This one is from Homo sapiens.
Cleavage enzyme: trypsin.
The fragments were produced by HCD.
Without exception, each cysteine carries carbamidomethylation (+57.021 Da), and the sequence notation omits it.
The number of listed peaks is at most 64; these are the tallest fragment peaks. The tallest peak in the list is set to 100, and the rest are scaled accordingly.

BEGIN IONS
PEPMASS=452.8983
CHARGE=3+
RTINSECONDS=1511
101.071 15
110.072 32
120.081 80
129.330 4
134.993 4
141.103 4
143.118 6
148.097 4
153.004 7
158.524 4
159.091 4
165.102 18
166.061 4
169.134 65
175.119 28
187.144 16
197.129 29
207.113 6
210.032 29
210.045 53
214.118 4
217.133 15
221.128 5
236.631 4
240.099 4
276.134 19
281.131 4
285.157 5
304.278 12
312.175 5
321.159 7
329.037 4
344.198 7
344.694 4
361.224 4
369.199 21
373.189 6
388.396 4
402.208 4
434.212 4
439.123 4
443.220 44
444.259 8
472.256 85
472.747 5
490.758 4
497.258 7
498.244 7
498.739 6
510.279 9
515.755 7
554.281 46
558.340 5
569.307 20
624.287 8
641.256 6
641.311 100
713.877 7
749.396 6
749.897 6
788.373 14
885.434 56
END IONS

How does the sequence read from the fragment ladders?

Taking the precursor at m/z 452.8983 with its charge of 3+, we get a neutral mass of 1355.673 Da.

y series | from C-terminus | start H2O + H+ (19.018):
y1 175.119: +156.101 = R
y2 312.175: +137.056 = H
y3 369.199: +57.024 = G
y4 497.258: +128.059 = Q
y5 554.281: +57.023 = G
y6 641.311: +87.030 = S
y7 788.373: +147.062 = F
y8 885.434: +97.061 = P
Interval from the last y ion to the full peptide (MH+): 471.25 = a gap of unknown composition

b series (read from the N-terminus; start 1.007, a proton):
b2 197.129: +196.122 = a gap consistent with P + V
b3 344.198: +147.069 = F
b4 472.256: +128.058 = Q
b5 569.307: +97.051 = P

Together the steps give [196.122]FQPFSGQGHR, with each open stretch written as its mass.

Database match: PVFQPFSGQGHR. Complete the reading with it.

The gap of 196.122 is PV, calculated 196.121.
The whole peptide comes to 1355.673 Da, against 1355.673 measured.

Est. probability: 0.99
Peak assignments: 175.119 is y1+ | 312.175 is y2+ | 369.199 is y3+ | 497.258 is y4+ | 554.281 is y5+ | 641.311 is y6+ | 321.159 is y6++ | 788.373 is y7+ | 885.434 is y8+ | 443.220 is y8++ | 197.129 is b2+ | 344.198 is b3+ | 472.256 is b4+ | 569.307 is b5+ | 624.287 is y6-NH3+ | 434.212 is y8-H2O++ | 498.244 is y9-H2O++ | 498.739 is y9-NH3++ | 169.134 is a2+ | 444.259 is a4+ | 276.134 is int. FQ | 373.189 is int. FQP | 101.071 is imm(Q) | 110.072 is imm(H) | 120.081 is imm(F)